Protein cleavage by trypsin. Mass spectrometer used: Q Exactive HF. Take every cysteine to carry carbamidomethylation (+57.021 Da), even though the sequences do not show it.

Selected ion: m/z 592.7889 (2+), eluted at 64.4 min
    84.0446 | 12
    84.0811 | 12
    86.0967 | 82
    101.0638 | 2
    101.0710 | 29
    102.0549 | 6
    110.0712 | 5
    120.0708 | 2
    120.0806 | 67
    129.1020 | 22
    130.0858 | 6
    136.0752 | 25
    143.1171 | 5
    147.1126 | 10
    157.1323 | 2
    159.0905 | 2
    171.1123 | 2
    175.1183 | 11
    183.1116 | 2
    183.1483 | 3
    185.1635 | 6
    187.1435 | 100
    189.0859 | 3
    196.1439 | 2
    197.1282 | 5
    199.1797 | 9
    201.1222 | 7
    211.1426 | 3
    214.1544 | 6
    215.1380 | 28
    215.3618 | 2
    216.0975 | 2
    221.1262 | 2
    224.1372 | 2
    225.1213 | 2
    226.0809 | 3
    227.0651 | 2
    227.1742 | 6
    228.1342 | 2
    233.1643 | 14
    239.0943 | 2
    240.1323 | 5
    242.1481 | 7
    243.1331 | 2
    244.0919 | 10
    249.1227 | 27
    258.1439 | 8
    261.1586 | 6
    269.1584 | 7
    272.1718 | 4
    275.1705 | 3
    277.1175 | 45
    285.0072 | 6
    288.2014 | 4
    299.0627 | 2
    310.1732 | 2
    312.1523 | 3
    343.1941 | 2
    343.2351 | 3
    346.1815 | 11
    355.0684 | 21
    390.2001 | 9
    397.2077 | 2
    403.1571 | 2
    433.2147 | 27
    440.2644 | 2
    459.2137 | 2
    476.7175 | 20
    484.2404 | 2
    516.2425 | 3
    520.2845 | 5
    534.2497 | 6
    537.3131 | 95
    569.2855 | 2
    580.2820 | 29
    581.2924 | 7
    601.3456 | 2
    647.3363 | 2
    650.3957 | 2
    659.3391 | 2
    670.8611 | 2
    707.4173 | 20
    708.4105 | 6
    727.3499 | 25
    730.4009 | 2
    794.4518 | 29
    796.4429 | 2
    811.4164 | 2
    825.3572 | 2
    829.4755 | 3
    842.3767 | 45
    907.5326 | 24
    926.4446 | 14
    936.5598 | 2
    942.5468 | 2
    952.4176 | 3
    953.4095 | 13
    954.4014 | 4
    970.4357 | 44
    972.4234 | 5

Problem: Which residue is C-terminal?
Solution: The residue is arginine (R).

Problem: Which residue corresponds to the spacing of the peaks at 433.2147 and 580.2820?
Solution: A gap of 147.0673 fits phenylalanine (F), residue mass 147.0684.

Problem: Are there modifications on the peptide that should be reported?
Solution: None.

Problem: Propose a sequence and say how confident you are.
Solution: TLQDFFSGNR, probability 0.99

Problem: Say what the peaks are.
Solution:
ion	m/z
imm Q-NH3	84.0446
imm L/I	86.0967
imm Q	101.0710
imm F	120.0806
y1	175.1183
a2	187.1435
b2-H2O	197.1282
int LQ-CO	214.1544
b2	215.1380
int QD-CO	216.0975
int LQ	242.1481
int QD	244.0919
b3	343.1941
y3	346.1815
y4	433.2147
y8-H2O++	476.7175
y5	580.2820
y6	727.3499
y7-NH3	825.3572
y7	842.3767
y8-H2O	952.4176
y8-NH3	953.4095
y8	970.4357

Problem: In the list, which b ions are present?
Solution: b2 and b3.

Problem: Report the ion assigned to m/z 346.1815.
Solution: m/z 346.1815 is assigned as y3, that is, the last 3 residues (GNR), charge 1+.